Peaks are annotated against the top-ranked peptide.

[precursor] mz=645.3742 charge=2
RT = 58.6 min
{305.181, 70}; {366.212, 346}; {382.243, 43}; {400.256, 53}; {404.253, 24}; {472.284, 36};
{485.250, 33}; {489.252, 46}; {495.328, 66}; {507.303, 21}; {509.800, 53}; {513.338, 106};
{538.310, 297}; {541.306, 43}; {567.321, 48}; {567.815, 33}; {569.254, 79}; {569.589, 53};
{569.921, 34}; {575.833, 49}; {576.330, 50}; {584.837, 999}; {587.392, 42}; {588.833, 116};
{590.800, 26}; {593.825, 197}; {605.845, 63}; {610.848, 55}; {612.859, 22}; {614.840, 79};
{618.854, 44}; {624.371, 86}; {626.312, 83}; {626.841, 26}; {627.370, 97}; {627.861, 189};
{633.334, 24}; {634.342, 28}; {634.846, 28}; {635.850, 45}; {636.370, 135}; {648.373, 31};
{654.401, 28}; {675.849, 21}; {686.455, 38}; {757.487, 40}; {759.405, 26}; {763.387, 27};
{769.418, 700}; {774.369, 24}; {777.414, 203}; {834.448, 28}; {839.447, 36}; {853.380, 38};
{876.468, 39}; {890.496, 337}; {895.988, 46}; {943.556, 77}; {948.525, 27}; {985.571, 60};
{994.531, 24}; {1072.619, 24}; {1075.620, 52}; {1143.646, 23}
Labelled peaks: y3 +SAK (305.181), y4 +V (404.253), y6 +PF (648.373), y7 +Q[Deamidated] (777.414), y8 +L (890.496), y9++ +K (509.800), y10 +G (1075.620), y10++ (538.310), y11++ +T (588.833), b4 (400.256), b5 +L (513.338), b9 (985.571), b11 +SA (1143.646), y7-H2O (759.405), b4-H2O (382.243), b5-H2O (495.328), b6-H2O (624.371), p-H2O++ (636.370)
Possible identities:
- LTGKLQ[Deamidated]PFVSAK (confidence 0.99)
Modified residues: deamidation on Q6
Intensity explained: 30%
Backbone bonds with an ion: 9 of 11
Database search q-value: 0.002
Measured neutral mass: 1288.734 Da

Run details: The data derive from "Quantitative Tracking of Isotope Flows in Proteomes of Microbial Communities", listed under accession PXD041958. Sample details: organism: acid mine drainage microbial community; material: biofilm; time: time point 0; setting: laboratory bioreactor, 40 °C, aerobic. The proteins underwent trypsin digestion. How were the spectra acquired? On LTQ Orbitrap Velos, using CID.